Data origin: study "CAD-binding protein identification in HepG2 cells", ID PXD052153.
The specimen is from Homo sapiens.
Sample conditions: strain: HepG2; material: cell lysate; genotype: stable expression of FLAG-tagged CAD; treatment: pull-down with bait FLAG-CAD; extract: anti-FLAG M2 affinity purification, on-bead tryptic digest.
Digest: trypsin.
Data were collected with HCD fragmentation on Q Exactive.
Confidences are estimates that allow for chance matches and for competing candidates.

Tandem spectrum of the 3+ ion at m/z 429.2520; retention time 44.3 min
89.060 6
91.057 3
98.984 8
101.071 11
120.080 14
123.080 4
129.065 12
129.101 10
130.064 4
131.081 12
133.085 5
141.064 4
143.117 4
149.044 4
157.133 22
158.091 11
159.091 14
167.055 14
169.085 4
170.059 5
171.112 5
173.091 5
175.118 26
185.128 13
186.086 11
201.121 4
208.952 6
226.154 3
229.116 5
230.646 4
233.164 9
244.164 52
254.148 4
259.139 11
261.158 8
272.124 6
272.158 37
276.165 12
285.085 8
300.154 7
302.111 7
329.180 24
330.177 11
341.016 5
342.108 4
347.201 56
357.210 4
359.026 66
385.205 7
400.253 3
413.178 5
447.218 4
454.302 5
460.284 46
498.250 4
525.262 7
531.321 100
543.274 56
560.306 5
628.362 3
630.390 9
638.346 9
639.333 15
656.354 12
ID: [+57.0215]-TLGVDLVALATR
Chance of being right: 65%
Also possible: other 35%
Identified fragments:
89.060 6 n/a
91.057 3 n/a
98.984 8 n/a
101.071 11 n/a
120.080 14 n/a
123.080 4 n/a
129.065 12 n/a
129.101 10 n/a
130.064 4 n/a
131.081 12 a1
133.085 5 n/a
141.064 4 n/a
143.117 4 LG-CO internal
149.044 4 n/a
157.133 22 AL-CO internal
158.091 11 y1-NH3
159.091 14 n/a
167.055 14 n/a
169.085 4 n/a
170.059 5 n/a
171.112 5 LG internal
173.091 5 AT internal
175.118 26 y1
185.128 13 AL internal
186.086 11 n/a
201.121 4 DL-CO internal
208.952 6 n/a
226.154 3 n/a
229.116 5 DL internal
230.646 4 y4++
233.164 9 n/a
244.164 52 a2
254.148 4 b2-H2O
259.139 11 y2-NH3
261.158 8 n/a
272.124 6 GVD internal
272.158 37 b2
276.165 12 y2
285.085 8 n/a
300.154 7 n/a
302.111 7 n/a
329.180 24 b3
330.177 11 y3-NH3
341.016 5 n/a
342.108 4 n/a
347.201 56 y3
357.210 4 ALAT internal
359.026 66 n/a
385.205 7 LGVD internal
400.253 3 n/a
413.178 5 n/a
447.218 4 n/a
454.302 5 n/a
460.284 46 y4
498.250 4 n/a
525.262 7 b5-H2O
531.321 100 y5
543.274 56 b5
560.306 5 n/a
628.362 3 a6
630.390 9 y6
638.346 9 b6-H2O
639.333 15 n/a
656.354 12 b6